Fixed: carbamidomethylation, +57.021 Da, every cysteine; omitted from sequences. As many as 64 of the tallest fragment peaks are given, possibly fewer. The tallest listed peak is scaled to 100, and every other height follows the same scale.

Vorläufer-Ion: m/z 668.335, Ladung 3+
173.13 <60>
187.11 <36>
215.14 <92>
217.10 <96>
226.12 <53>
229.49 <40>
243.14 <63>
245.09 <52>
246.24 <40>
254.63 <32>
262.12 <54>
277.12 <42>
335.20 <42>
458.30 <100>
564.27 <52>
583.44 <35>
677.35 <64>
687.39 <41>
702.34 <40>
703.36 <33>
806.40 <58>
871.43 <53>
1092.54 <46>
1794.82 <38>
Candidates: {"FNPQLHEAIFEINDSTK": "90%"}
Calculated mass: 2001.9796 Da
Matched intensity: 60%
Bonds covered: 6 of 16
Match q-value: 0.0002
Labelled peaks:
173.13 <60> "?"
187.11 <36> "?"
215.14 <92> "internal EI-28"
217.10 <96> "y4-17^2"
226.12 <53> "internal PQ"
229.49 <40> "?"
243.14 <63> "internal EI"
245.09 <52> "b2-17"
246.24 <40> "?"
254.63 <32> "?"
262.12 <54> "b2"
277.12 <42> "internal FE"
335.20 <42> "y3"
458.30 <100> "?"
564.27 <52> "y5"
583.44 <35> "?"
677.35 <64> "y6"
687.39 <41> "?"
702.34 <40> "y12^2"
703.36 <33> "?"
806.40 <58> "y7"
871.43 <53> "y15^2"
1092.54 <46> "?"
1794.82 <38> "?"

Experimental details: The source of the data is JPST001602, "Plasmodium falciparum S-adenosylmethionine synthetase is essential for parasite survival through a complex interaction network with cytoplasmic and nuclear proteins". The sample: organism: Plasmodium falciparum; strain: NF54; extract: streptavidin pull-down of biotinylated proteins; method: nanoLC-MS/MS Orbitrap Exploris 480 DDA positive mode. The protein sample was treated with trypsin for digestion. Method used for fragmentation: HCD.